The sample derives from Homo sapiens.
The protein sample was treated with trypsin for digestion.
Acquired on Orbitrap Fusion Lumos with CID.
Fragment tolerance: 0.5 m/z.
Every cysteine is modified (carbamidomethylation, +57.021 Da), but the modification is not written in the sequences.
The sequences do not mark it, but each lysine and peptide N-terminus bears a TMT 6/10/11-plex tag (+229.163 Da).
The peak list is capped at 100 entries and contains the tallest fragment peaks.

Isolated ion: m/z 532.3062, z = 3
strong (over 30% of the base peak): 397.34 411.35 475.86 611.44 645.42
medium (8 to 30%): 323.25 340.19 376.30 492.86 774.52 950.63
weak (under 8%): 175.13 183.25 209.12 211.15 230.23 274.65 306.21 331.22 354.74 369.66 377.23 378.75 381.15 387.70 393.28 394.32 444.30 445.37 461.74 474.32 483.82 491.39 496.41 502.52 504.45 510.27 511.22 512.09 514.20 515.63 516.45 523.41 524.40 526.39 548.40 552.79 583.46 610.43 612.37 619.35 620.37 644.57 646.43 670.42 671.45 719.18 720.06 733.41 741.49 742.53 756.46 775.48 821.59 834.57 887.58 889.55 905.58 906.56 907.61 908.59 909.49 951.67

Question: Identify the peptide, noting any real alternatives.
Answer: LMHPIEPGDK, near certain

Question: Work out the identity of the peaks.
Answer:
  306.21 b_3++
  323.25 y_4++
  354.74 b_4++
  376.30 y_1+
  377.23 y_1+ M+1
  387.70 y_5++
  411.35 b_5++
  444.30 y_6++
  475.86 b_6++
  491.39 y_2+
  492.86 y_7++
  548.40 y_3+
  583.46 a_3+
  610.43 b_9++
  611.44 b_3+
  612.37 b_3+ M+1
  645.42 y_4+
  646.43 y_4+ M+1
  756.46 y_5-H2O+
  774.52 y_5+
  775.48 y_5+ M+1
  821.59 b_5+
  950.63 b_6+
  951.67 b_6+ M+1